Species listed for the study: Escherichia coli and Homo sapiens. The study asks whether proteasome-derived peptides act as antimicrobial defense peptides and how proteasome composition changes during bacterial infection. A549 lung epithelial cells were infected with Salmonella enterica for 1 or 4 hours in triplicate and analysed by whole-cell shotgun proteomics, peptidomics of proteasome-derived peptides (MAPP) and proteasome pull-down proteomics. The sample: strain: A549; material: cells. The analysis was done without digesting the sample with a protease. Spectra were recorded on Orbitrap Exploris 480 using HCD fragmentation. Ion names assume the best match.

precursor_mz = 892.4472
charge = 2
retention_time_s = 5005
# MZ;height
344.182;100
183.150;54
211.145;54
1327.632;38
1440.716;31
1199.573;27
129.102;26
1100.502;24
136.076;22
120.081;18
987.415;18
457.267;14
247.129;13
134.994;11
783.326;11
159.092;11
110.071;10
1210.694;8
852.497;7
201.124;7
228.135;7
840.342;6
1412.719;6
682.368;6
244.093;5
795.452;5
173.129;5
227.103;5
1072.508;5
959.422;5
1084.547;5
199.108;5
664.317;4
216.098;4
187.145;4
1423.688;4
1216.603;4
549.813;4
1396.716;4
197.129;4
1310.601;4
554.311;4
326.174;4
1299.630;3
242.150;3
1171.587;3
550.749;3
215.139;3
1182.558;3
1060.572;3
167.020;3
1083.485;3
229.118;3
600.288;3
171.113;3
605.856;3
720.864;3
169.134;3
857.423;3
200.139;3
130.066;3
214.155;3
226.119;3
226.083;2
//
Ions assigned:
  344.182 y(3)
  183.150 int. LP-CO
  211.145 int. LP
  1327.632 b(12)
  1440.716 b(13)
  1199.573 b(11)
  1100.502 b(10)
  120.081 immonium F
  987.415 b(9)
  457.267 y(4)
  247.129 y(2)
  783.326 b(7)
  110.071 immonium H
  201.124 int. TV
  228.135 int. VQ
  840.342 b(8)
  1412.719 a(13)
  244.093 b(2)
  173.129 int. TV-CO
  1072.508 a(10)
  959.422 a(9)
  664.317 b(12)^2
  216.098 a(2)
  1423.688 b(13)-NH3
  1310.601 b(12)-NH3
  326.174 y(3)-H2O
  1299.630 a(12)
  242.150 int. QL
  550.749 b(10)^2
  1083.485 b(10)-NH3
  229.118 y(2)-H2O
  600.288 b(11)^2
  720.864 b(13)^2
  200.139 int. VQ-CO
  214.155 int. QL-CO
  226.083 b(2)-H2O
Sequences that fit: {"NEDSTVHGFLVQLPLD": "very strong, 99%"}
Modifications: none; Formula: C79H122N20O27; Precursor error: +0.6 ppm; Intensity explained: 75%; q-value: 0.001; Protein: C-1-tetrahydrofolate synthase, cytoplasmic (MTHFD1, P11586); Position in protein: 89-104; Neutral mass: 1782.880 Da